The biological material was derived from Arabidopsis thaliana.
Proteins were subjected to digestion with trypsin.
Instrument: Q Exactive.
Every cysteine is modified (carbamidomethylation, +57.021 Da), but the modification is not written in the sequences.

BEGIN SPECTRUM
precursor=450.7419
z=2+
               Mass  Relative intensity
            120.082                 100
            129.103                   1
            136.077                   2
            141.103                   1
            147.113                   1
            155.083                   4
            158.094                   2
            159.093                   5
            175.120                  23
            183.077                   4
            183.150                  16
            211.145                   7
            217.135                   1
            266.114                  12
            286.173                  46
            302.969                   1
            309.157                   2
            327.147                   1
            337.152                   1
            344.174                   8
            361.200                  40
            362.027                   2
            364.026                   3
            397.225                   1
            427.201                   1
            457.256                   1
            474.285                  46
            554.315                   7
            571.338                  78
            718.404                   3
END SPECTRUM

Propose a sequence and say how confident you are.
(-17.03)-QAFPLWR (prob. 0.99)

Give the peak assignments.
imm(F) (120.08) | y4 (571.34) | y4²⁺ (286.17) | y3 (474.29) | y2 (361.20) | y1 (175.12) | int PL-CO (183.15) | y2-NH3 (344.17) | int PL (211.15) | y4-NH3 (554.32) | imm(W) (159.09) | a2 (155.08) | b2 (183.08) | y5 (718.40) | y1-NH3 (158.09) | int PLW (397.23) | b4 (427.20) | y3-NH3 (457.26)

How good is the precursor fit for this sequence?
The computed m/z is 450.7400; the error is therefore +4.3 ppm.

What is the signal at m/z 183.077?
Peak at m/z 183.077, assigned b2: the first 2 residues (QA), charge 1+.